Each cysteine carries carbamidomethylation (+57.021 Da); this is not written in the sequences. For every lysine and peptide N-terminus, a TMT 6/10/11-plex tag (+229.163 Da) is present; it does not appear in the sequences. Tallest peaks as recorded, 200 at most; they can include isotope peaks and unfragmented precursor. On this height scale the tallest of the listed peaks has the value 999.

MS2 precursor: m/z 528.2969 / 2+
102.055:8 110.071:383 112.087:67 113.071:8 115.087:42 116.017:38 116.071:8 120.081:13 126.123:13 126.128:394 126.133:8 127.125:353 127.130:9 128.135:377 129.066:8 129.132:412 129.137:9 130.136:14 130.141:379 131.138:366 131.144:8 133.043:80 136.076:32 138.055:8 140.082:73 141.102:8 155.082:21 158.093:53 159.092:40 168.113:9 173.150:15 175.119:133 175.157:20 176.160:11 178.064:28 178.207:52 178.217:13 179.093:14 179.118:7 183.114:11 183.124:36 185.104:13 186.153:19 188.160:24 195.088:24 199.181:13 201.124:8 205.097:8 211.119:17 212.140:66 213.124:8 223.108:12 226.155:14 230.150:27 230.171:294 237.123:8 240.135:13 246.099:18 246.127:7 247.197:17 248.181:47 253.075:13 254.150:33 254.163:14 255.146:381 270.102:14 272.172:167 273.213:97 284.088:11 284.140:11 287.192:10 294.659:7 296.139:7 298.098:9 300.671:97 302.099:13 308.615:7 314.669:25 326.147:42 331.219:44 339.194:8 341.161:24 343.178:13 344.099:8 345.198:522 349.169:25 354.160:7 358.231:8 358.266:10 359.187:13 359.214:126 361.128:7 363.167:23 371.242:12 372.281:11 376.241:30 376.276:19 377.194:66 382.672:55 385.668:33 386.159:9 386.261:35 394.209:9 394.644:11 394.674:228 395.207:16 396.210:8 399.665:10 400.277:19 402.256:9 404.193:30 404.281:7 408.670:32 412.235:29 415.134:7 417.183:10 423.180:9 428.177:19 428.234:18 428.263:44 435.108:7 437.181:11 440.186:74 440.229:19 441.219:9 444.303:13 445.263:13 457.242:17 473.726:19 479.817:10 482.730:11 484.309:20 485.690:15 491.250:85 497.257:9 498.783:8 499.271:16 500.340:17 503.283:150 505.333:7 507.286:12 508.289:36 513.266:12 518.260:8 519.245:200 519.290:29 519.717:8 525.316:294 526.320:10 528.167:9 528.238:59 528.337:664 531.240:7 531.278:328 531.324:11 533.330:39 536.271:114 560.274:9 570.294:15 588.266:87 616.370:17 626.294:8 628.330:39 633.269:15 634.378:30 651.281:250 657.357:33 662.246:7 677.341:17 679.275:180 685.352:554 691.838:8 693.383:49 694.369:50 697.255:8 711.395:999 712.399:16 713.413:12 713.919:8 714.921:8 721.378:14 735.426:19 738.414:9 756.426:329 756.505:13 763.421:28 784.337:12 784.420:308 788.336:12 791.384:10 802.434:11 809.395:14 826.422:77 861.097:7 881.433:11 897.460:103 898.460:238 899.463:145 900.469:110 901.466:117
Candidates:
1) DWPGVPR	0.99
Calculated mass: 1054.5763 Da | Intensity explained: 56% | Cleavages seen: 6 of 6 | Protein match: SMB domain-containing protein (VTN, A0ABI8A335) | Protein positions: 329-335 | Neutral mass: 1054.579 Da | Residues the ladder does not order: none
Assigned peaks: 112.087 = immonium R-NH3 | 126.123 = reporter ion | 126.128 = reporter ion | 126.133 = reporter ion | 127.125 = reporter ion | 127.130 = reporter ion | 128.135 = reporter ion | 129.132 = reporter ion | 129.137 = reporter ion | 130.136 = reporter ion | 130.141 = reporter ion | 131.138 = reporter ion | 131.144 = reporter ion | 155.082 = int PG | 158.093 = y1-NH3 | 159.092 = immonium W | 175.119 = y1 | 230.171 = intact tag | 254.150 = int PGV | 254.163 = y2-H2O | 255.146 = y2-NH3 | 272.172 = y2 | 284.140 = int WP | 341.161 = int WPG | 345.198 = b1 | 371.242 = y3 | 428.263 = y4 | 440.229 = int WPGV | 503.283 = a2 | 508.289 = y5-NH3 | 513.266 = b2-H2O | 519.290 = precursor-H2O^2 | 525.316 = y5 | 526.320 = y5 M+1 | 531.278 = b2 | 628.330 = b3 | 657.357 = a4 | 685.352 = b4 | 694.369 = y6-NH3 | 711.395 = y6 | 712.399 = y6 M+1 | 756.426 = a5 | 784.420 = b5

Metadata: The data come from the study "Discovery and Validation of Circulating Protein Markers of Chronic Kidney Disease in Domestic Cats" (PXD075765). In terms of species, the sample is from Felis catus. The protein sample was treated with trypsin for digestion. Acquisition instrument: Orbitrap Fusion Lumos.